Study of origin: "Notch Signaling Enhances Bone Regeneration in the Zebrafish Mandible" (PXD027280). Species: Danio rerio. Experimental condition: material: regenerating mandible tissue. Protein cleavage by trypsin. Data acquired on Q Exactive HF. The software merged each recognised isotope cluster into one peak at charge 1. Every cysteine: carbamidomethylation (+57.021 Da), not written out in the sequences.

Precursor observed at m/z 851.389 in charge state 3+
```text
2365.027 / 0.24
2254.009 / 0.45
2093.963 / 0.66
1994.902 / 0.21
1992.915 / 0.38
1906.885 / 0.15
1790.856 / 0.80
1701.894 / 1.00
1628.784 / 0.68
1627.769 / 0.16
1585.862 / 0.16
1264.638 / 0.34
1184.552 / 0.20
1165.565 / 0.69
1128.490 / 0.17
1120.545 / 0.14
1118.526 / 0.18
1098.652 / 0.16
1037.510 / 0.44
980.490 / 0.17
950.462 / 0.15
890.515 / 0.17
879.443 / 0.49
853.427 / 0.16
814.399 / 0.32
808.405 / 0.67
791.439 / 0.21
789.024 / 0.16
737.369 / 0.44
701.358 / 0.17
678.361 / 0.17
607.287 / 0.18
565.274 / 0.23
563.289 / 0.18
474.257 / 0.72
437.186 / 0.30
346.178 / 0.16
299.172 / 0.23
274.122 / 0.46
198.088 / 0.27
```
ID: AVQCTSDYPEHVCDVLLNFER
Confidence: 0.99
Modified residues: only the fixed ones; Chemical formula: C109H166N30O37S2; Theoretical neutral mass: 2551.1472 Da; Explained intensity: 39%; Protein's organism: Danio rerio; Observed mass: 2551.145 Da; Residues the ladder does not order: A1-Q3, S6-D7, P9-E10, C13-D14, N18-R21
What each peak is:
565.274	y4
678.361	y5
791.439	y6
890.515	y7
1165.565	y9
1264.638	y10
701.358	y11 2+
1627.769	y13
814.399	y13 2+
1790.856	y14
1992.915	y16
2093.963	y17
2254.009	y18
299.172	b3
2365.027	y19-NH3
Probably mixed in: LCYVALDFEQEM[+15.9949]GTAASSSSLEK (3+, m/z 851.39): b2 274.122, b3 437.186, y7 737.369, y8 808.405, y9 879.443, y10 980.490, y11 1037.510, y12 1184.552